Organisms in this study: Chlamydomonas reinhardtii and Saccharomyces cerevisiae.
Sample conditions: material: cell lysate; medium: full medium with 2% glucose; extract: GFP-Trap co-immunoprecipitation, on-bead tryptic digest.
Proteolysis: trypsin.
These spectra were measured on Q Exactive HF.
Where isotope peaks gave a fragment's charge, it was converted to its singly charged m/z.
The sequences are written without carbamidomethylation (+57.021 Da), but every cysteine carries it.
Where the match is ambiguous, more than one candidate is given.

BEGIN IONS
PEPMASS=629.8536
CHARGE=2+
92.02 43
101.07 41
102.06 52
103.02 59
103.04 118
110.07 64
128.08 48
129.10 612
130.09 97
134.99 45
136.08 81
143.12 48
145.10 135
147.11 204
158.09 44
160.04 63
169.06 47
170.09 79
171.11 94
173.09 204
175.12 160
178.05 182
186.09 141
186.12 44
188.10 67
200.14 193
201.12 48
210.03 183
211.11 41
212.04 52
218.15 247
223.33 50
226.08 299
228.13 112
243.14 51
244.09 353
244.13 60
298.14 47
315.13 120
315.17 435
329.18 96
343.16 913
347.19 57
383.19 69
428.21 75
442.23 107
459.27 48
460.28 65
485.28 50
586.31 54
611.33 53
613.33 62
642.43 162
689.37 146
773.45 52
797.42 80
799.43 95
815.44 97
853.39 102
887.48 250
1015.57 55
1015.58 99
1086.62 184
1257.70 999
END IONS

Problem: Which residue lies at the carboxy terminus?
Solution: Lysine, K.

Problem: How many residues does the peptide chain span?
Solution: 12 residues.

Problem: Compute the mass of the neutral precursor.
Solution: 1257.693 Da, found by subtracting 1.00728 from the m/z and multiplying the difference by 2.

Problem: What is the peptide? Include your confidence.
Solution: TAAKNEALLEAK
Est. probability: 99%

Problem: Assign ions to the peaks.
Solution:
147.11 y1
218.15 y2
347.19 y3
460.28 y4
773.45 y7
887.48 y8
1015.58 y9
1086.62 y10
173.09 b2
244.13 b3
799.43 b8
129.10 y1-18
130.09 y1-17
200.14 y2-18
201.12 y2-17
329.18 y3-18
145.10 a2
315.13 int NEA
428.21 int NEAL
102.06 immonium E

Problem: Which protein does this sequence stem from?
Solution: Shuttling pre-60S factor ECM1 (ECM1, P39715, Saccharomyces cerevisiae), residues 67 to 78.

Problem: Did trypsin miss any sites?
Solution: 1 skipped, after K4.

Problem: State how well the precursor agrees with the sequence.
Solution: The error is -0.2 ppm relative to the theoretical m/z of 629.8537.

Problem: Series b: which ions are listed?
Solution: b2, b3 and b8.